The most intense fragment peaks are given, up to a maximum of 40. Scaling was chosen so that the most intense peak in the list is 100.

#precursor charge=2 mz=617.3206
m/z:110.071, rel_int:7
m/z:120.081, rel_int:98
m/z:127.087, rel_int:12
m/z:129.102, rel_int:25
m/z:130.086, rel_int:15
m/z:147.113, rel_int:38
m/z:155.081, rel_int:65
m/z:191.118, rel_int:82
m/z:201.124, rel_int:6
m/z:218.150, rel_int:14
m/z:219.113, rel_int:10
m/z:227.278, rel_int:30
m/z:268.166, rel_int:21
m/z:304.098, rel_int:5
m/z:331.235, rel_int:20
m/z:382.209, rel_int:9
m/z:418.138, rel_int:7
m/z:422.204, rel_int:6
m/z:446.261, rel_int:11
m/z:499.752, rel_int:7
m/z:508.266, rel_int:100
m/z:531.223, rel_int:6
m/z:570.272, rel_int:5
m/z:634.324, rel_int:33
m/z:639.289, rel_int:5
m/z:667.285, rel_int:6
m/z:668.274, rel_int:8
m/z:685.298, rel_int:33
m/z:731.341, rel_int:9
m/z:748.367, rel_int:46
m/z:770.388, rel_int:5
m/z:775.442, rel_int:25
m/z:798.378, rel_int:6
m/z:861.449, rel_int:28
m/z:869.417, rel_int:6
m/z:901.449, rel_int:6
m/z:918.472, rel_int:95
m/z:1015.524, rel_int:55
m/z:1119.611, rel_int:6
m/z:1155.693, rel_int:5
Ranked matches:
1. AFPGLNGMDLAK	0.99
PTMs: none; Formula: C55H88N14O16S; Theoretical neutral mass: 1232.6223 Da; Precursor error: +3.5 ppm; Bonds covered: 9 of 11; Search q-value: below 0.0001; Observed mass: 1232.627 Da; Residues whose order the peaks leave open: A1-F2, G7-M8
Explained peaks: y1 = 147.113, y2 = 218.150, y3 = 331.235, y4 = 446.261, y6 = 634.324, y7 = 748.367, y8 = 861.449, y9 = 918.472, y10 = 1015.524, y10(2+) = 508.266, b2 = 219.113, y1-18 = 129.102, y1-17 = 130.086, y2-17 = 201.124, y7-17 = 731.341, y9-17 = 901.449, y10-17(2+) = 499.752, a2 = 191.118, internal PG-28 = 127.087, internal PG = 155.081, internal PGL = 268.166, internal GMD = 304.098, internal PGLN = 382.209, internal NGMD = 418.138, internal PGLNGM = 570.272, imm(F) = 120.081

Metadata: Protease: trypsin. The experiment used HCD for fragmentation.